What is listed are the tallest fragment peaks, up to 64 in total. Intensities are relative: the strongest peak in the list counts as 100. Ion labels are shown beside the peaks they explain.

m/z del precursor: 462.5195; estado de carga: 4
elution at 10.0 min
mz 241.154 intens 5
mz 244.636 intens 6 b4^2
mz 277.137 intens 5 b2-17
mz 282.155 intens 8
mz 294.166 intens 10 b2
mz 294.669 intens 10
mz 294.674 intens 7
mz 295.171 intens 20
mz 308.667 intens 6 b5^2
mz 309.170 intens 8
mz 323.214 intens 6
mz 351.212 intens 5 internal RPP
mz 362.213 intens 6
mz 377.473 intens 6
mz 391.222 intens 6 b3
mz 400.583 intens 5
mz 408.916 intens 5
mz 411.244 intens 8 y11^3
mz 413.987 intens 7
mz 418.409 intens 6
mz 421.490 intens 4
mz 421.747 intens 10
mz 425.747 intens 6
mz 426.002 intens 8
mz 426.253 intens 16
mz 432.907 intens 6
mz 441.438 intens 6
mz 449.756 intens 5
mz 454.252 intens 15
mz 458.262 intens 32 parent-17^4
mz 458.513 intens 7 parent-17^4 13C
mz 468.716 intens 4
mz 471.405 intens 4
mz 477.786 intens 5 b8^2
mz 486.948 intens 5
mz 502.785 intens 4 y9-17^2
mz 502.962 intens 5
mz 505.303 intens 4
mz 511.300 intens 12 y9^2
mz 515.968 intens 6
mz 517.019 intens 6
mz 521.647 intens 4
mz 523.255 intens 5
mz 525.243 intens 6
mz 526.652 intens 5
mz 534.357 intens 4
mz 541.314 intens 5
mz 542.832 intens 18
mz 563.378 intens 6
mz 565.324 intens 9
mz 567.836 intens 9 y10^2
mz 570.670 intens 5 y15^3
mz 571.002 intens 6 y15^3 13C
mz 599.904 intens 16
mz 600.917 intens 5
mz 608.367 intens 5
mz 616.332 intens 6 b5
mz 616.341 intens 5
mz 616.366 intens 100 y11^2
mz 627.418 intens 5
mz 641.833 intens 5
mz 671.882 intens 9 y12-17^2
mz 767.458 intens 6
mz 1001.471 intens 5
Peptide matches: {"HRPPQPLKGRTVRASF": "99%"}
Calculated mass: 1846.0438 Da; Cleavages seen: 8 of 15; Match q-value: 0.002; Protein match: Carbonic anhydrase 1 (Ca1, P13634); Protein positions: 246-261; Observed mass: 1846.049 Da

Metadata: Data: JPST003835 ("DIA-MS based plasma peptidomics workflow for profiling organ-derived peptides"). The biological material was derived from Mus musculus. Conditions of this sample: material: kidney; extract: endogenous peptide extract. Take into account that no protease digestion was applied to these peptides. MS instrument: timsTOF HT.